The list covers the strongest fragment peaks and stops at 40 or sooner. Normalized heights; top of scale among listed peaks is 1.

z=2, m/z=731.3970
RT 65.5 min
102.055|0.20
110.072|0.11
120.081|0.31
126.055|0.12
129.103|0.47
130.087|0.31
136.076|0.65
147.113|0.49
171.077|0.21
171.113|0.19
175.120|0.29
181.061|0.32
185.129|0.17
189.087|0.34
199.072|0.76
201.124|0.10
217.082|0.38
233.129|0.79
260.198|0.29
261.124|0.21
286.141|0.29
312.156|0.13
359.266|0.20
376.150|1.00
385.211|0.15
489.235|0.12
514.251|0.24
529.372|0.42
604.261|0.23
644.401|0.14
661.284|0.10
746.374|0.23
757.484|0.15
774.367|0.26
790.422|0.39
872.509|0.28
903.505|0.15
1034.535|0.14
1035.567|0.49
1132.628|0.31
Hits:
- ESLPYDIDGLVIK (prob. 0.99)
Modified residues: none
Molecular formula: C67H108N14O22
Precursor error: +2.2 ppm
Matched intensity: 76%
Backbone bonds with an ion: 10 of 12
Measured neutral mass: 1460.779 Da
Order taken from the database: E1-S2, G9-L10
Annotation:
- 102.055: a1
- 129.103: y1-H2O
- 130.087: y1-NH3
- 136.076: Imm-Y
- 147.113: y1
- 171.113: internal-GL
- 189.087: a2
- 199.072: b2-H2O
- 201.124: internal-SL
- 217.082: b2
- 233.129: internal-PY-CO
- 260.198: y2
- 261.124: internal-PY
- 286.141: internal-IDG
- 312.156: b3-H2O
- 359.266: y3
- 376.150: internal-PYD
- 385.211: internal-DGLV
- 489.235: internal-LPYD
- 529.372: y5
- 604.261: internal-PYDID
- 644.401: y6
- 661.284: internal-PYDIDG
- 757.484: y7
- 872.509: y8
- 1035.567: y9
- 1132.628: y10

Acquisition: Sample details: material: cell pellet. Proteolytic enzyme: trypsin. Measured on Q Exactive.